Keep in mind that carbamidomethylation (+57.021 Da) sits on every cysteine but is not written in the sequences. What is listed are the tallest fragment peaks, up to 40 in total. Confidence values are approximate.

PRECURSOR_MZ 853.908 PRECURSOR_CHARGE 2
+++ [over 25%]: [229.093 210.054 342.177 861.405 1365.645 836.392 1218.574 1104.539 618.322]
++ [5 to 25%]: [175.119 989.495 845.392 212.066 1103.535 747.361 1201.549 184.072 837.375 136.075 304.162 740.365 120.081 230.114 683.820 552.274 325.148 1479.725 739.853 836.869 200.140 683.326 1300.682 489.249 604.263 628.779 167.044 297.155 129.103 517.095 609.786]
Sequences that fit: {"NNLFN[Deamidated]NKNESNLER": "95%"}
Formula: C70H111N23O27
Explained intensity: 72%
Order not fixed by the main ion series: S10-L12
Interpreted peaks:
| m/z | ion |
|---|---|
| 120.081 | imm. F |
| 175.119 | y1 |
| 212.066 | b2-NH3 |
| 229.093 | b2 |
| 304.162 | y2 |
| 325.148 | b3-NH3 |
| 342.177 | b3 |
| 489.249 | b4 |
| 552.274 | y9++ |
| 604.263 | b5 |
| 609.786 | y10++ |
| 618.322 | y5 |
| 683.326 | y11++ |
| 683.820 | y11++ M+1 |
| 739.853 | y12++ |
| 740.365 | y12++ M+1 |
| 747.361 | y6 |
| 845.392 | prec-NH3++ |
| 861.405 | y7 |
| 989.495 | y8 |
| 1103.535 | y9 |
| 1104.539 | y9 M+1 |
| 1201.549 | y10-NH3 |
| 1218.574 | y10 |
| 1365.645 | y11 |

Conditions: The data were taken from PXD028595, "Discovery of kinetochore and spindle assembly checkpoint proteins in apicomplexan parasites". This one is from Plasmodium berghei anka. Experimental condition: strain: ANKA; extract: immunoprecipitation (on-bead digest). Acquisition instrument: Q Exactive HF.